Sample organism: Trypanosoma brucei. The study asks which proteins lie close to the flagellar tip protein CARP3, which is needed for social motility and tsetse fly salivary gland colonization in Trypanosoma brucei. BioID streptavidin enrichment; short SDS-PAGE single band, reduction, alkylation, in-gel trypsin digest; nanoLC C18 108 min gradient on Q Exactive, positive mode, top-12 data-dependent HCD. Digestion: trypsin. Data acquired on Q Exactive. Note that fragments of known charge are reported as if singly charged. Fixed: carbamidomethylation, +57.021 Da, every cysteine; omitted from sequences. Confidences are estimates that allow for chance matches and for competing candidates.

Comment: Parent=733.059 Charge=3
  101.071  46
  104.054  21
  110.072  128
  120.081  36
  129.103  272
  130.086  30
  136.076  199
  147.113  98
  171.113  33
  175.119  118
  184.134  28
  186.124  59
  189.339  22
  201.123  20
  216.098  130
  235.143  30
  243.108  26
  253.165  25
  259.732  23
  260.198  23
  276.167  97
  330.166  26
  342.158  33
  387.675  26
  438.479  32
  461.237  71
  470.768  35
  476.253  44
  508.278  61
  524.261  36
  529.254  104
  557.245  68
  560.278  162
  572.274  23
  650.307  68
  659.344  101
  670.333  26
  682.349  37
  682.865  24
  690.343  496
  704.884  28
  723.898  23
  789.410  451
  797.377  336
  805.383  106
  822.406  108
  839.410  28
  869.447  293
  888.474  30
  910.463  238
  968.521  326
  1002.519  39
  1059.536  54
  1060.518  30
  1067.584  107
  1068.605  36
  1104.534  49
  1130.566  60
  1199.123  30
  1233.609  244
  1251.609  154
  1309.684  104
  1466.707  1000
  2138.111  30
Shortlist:
#1 KTYPHLEVVAGNVVTQDQAK: confident, 99%
Modified residues: none
Elemental formula: C97H157N27O31
Theoretical neutral mass: 2196.1539 Da
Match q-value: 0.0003
Species: Trypanosoma brucei
Order not shown by the fragments: K1-E7, T15-Q16, D17-A19
Assignments: 101.071 -> Q immonium, 110.072 -> H immonium, 129.103 -> y1-H2O, 130.086 -> y1-NH3, 136.076 -> Y immonium, 147.113 -> y1, 201.123 -> y2-NH3, 243.108 -> internal AGN, 461.237 -> y4, 476.253 -> b8-NH3^2+, 572.274 -> y5-NH3, 690.343 -> y6, 704.884 -> b13^2+, 789.410 -> y7, 869.447 -> b7, 888.474 -> y8, 968.521 -> b8, 1002.519 -> y9, 1059.536 -> y10, 1067.584 -> b9, 1130.566 -> y11, 1309.684 -> b12